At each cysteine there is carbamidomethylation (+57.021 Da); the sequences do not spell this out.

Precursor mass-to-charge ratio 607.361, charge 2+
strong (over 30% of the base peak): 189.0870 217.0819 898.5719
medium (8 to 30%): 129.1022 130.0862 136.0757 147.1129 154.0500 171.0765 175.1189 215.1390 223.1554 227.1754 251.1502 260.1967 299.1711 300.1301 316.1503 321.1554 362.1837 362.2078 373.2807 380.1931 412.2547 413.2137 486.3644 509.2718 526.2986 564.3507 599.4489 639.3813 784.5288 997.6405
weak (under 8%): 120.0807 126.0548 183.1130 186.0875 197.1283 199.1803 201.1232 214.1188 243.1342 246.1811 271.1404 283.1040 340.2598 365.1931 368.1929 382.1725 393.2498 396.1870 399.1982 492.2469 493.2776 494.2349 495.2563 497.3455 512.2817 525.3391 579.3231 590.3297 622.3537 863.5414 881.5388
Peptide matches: {"SEVNGQIILLK": 0.99}
Molecular formula: C54H96N14O17 | Calculated mass: 1212.7078 Da | Matched intensity: 60% | Cleavages seen: 8 of 10 | Source protein: Serine/threonine-protein kinase 31 (STK31, Q9BXU1) | Residues: 748-758
Fragment ions:
129.10: y1-H2O
130.09: y1-NH3
147.11: y1
186.09: internal GQ
189.09: a2
199.18: internal II-CO
214.12: internal VN
217.08: b2
227.18: internal II
260.20: y2
271.14: internal VNG
299.17: internal GQI
300.13: internal NGQ
316.15: b3
340.26: internal IIL
373.28: y3
399.20: internal VNGQ
412.25: internal GQII
413.21: internal NGQI
486.36: y4
599.45: y5
784.53: y7
881.54: y8-NH3
898.57: y8
997.64: y9

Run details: In terms of species, the sample is from Homo sapiens. Sample conditions: clinical group: histologically normal; time: fetal; material: ovary; extract: basic reversed-phase peptide fractionation; method: basic reversed-phase fractionation, LTQ Orbitrap Elite; fraction: 12. Protein cleavage by trypsin. The experiment used HCD for fragmentation.